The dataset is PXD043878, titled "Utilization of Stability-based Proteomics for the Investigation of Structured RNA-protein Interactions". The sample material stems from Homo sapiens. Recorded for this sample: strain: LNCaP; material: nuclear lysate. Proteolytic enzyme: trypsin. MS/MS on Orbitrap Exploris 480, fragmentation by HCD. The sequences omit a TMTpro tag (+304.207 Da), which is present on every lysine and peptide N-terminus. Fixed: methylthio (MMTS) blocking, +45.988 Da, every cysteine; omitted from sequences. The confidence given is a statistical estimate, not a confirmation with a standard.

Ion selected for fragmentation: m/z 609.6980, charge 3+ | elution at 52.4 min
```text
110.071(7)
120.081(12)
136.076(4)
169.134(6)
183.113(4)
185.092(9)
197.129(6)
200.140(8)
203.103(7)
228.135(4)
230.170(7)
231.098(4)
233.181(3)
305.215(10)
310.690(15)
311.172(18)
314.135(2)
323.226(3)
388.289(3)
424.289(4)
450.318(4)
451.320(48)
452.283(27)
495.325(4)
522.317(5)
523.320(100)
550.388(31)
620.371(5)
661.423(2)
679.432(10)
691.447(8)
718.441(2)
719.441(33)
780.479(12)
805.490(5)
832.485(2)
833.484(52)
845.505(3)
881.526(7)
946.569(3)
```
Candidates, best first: {"FAPVNITTEVK": 0.99}
Modifications: only the fixed ones; Calculated monoisotopic mass: 1826.0799 Da; Backbone bonds with an ion: 10 of 10; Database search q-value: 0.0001; Precursor neutral mass: 1826.072 Da; Termini: one end was not made by the enzyme
Peak labels:
ion	m/z
y1	451.320
y2	550.388
y3	679.432
y4	780.479
y5	881.526
b1	452.283
b2	523.320
b3	620.371
b4	719.441
b5	833.484
b6	946.569
y3-H2O	661.423
a1	424.289
a2	495.325
a4	691.447
a5	805.490
internal PV-CO	169.134
internal TT-H2O	185.092
internal PV	197.129
internal NI-CO	200.140
internal TT	203.103
internal NI	228.135
internal TE	231.098
internal PVN	311.172
F immonium	120.081
whole tag	305.215